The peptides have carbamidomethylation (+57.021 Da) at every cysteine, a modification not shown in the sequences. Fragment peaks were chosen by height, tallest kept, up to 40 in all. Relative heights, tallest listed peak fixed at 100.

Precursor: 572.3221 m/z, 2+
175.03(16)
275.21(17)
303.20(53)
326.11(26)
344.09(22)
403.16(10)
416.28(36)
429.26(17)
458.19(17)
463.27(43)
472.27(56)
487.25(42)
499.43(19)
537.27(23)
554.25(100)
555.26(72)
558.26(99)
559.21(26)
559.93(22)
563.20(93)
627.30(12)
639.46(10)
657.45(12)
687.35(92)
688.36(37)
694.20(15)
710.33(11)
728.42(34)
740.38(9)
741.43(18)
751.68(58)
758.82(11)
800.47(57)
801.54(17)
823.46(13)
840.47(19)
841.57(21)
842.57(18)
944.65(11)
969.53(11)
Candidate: LSE[Methyl]LEAALQR (prob. 0.90)
Modified residues: methylation on E3
Calculated monoisotopic mass: 1142.6295 Da
Explained intensity: 61%
Cleavages seen: 8 of 9
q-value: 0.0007
Source protein: Keratin, type II cytoskeletal 8 (KRT8, P05787)
Protein's organism: Homo sapiens
Assignments:
175.03(16) = y1
275.21(17) = unknown
303.20(53) = y2
326.11(26) = b3-H2O
344.09(22) = b3 or y6^2
403.16(10) = unknown
416.28(36) = y3
429.26(17) = a4
458.19(17) = unknown
463.27(43) = unknown
472.27(56) = y8^2
487.25(42) = y4
499.43(19) = unknown
537.27(23) = unknown
554.25(100) = unknown
555.26(72) = unknown
558.26(99) = y5
559.21(26) = y5 13C
559.93(22) = unknown
563.20(93) = precursor-H2O^2
627.30(12) = unknown
639.46(10) = unknown
657.45(12) = b6
687.35(92) = y6
688.36(37) = y6 13C
694.20(15) = unknown
710.33(11) = b7-H2O
728.42(34) = b7
740.38(9) = unknown
741.43(18) = unknown
751.68(58) = unknown
758.82(11) = unknown
800.47(57) = y7
801.54(17) = y7 13C
823.46(13) = b8-H2O
840.47(19) = unknown
841.57(21) = b8
842.57(18) = unknown
944.65(11) = unknown
969.53(11) = b9

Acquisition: Taxonomy: Homo sapiens. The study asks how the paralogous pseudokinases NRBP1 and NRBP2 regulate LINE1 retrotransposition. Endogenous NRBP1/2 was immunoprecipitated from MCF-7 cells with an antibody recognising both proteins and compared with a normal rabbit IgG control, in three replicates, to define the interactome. Sample conditions: strain: MCF-7; material: cells; extract: immunoprecipitate, in-gel trypsin digest. The proteins were cleaved with trypsin. Fragment m/z values are accurate only to about 0.5.